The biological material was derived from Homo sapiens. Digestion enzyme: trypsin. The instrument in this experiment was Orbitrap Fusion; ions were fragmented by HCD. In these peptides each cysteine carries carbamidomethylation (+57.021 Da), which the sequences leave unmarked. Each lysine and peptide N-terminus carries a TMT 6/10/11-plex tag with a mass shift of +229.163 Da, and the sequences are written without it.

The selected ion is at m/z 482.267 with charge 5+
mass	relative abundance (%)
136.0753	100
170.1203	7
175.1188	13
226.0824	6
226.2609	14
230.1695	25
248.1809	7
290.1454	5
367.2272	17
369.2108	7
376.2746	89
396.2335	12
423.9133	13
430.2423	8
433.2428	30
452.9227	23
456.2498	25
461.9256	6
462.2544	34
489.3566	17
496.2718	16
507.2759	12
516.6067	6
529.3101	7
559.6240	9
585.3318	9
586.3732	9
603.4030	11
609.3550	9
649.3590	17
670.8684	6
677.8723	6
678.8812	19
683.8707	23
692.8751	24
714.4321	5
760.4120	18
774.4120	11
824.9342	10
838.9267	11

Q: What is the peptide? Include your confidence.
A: RTPGRPTSSQSYEQNIK
ID confidence: very strong, 99%

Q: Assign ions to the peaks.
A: immonium Y = 136.0753; cleaved tag = 230.1695; y1 = 376.2746; b10³⁺ = 433.2428; b11³⁺ = 462.2544; y2 = 489.3566; b12³⁺ = 516.6067; b13³⁺ = 559.6240; b9²⁺ = 585.3318; y3-NH3 = 586.3732; y3 = 603.4030; b10²⁺ = 649.3590; b11-H2O²⁺ = 683.8707; b11²⁺ = 692.8751; y4-NH3 = 714.4321; b12²⁺ = 774.4120; b13²⁺ = 838.9267

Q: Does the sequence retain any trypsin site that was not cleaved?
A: The missed-cleavage count is 1, with no cut after R1.

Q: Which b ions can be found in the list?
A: b9, b10, b11, b12 and b13.